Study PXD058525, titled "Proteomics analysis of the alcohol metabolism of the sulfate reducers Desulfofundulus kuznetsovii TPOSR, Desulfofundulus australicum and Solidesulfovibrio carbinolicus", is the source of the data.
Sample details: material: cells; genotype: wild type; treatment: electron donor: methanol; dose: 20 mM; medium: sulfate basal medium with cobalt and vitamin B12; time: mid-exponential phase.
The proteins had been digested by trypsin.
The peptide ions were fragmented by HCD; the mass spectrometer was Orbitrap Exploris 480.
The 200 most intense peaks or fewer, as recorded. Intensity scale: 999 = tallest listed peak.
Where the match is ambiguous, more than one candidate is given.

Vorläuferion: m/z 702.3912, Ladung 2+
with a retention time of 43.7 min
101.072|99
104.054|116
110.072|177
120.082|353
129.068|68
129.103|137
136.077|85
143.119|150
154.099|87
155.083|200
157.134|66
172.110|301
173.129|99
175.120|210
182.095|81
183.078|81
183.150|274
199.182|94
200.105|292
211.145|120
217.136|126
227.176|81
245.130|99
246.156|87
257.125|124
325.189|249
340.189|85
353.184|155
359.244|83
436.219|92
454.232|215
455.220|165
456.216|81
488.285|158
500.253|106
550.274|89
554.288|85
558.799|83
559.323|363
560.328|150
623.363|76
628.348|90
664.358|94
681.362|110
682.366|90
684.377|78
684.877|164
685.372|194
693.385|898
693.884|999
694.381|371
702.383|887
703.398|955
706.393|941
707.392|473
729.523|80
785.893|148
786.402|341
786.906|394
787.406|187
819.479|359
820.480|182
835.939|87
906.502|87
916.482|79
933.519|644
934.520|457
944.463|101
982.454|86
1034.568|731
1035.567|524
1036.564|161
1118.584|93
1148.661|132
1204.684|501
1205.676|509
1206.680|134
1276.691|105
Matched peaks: 101.072: a1, 120.082: F immonium, 129.068: int. AG, 172.110: a2, 175.120: y1, 182.095: b2-H2O, 183.078: b2-NH3, 200.105: b2, 246.156: y2, 257.125: b3, 353.184: b4-NH3, 359.244: y3, 454.232: b5-NH3, 488.285: y4, 559.323: y5, 560.328: y5 M+1, 681.362: b7-NH3, 682.366: b7-NH3 M+1, 693.385: precursor-H2O^2, 693.884: precursor-NH3^2, 694.381: precursor-NH3^2 M+1, 706.393: y6, 707.392: y6 M+1, 819.479: y7, 820.480: y7 M+1, 916.482: b9, 933.519: y8, 934.520: y8 M+1, 1034.568: y9, 1035.567: y9 M+1, 1036.564: y9 M+2, 1204.684: y11
Possible sequences:
* QAGLTNIFAELAR (99%)
Chemical formula: C62H102N18O19
Calculated mass: 1402.7569 Da
Precursor mass error: +7.8 ppm
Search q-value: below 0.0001
Precursor neutral mass: 1402.768 Da
Order not shown by the fragments: Q1-A2